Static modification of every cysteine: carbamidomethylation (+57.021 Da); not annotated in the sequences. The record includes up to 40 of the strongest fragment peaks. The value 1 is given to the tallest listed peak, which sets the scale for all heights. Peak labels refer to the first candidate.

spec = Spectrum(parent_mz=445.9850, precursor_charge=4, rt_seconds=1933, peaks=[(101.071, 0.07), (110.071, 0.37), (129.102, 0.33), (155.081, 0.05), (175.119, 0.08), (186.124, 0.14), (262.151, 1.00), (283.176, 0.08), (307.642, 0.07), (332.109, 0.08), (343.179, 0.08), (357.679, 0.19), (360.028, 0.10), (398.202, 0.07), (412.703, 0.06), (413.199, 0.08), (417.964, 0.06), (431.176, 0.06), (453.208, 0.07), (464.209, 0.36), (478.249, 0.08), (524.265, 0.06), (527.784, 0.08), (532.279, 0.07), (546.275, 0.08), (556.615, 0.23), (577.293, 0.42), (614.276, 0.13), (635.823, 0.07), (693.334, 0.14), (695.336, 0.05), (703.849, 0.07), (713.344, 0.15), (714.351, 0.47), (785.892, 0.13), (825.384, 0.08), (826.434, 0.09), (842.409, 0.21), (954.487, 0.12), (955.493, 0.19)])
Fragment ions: {"y1 +R": 175.119, "y2 +S": 262.151, "y4 +SD": 464.209, "y5 +L": 577.293, "y6 +H": 714.351, "y6²⁺": 357.679, "y7 +Q": 842.409, "y8 +L": 955.493, "y8²⁺": 478.249, "y9²⁺ +V": 527.784, "y11²⁺ +TD": 635.823, "y12²⁺ +D": 693.334, "y14²⁺ +GK": 785.892, "y14³⁺": 524.265, "y15³⁺ +P": 556.615, "b8": 826.434, "y7-NH3": 825.384, "y7-H2O²⁺": 412.703, "y7-NH3²⁺": 413.199, "internal PG": 155.081, "internal GK": 186.124, "internal PGK": 283.176, "internal DTD": 332.109, "internal PGKD": 398.202, "internal DTDV": 431.176, "internal HLSD": 453.208, "internal PGKDTD": 614.276, "imm Q": 101.071, "imm H": 110.071}
Match: IPGKDTDVLQHLSDSR
Reliability: very high, 99%
Mods: none; Cleavages seen: 12 of 15; Taxon: Homo sapiens; Neutral mass: 1779.911 Da

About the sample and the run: Taxonomy: Homo sapiens. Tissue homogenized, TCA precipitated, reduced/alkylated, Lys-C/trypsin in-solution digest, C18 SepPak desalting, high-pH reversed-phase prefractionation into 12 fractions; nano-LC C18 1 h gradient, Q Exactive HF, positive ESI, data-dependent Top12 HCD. Conditions of this sample: material: right atrium biopsy; clinical group: mitral valve regurgitation; fraction: 12. Peptides were generated by digestion with trypsin. MS2 fragmentation method: HCD.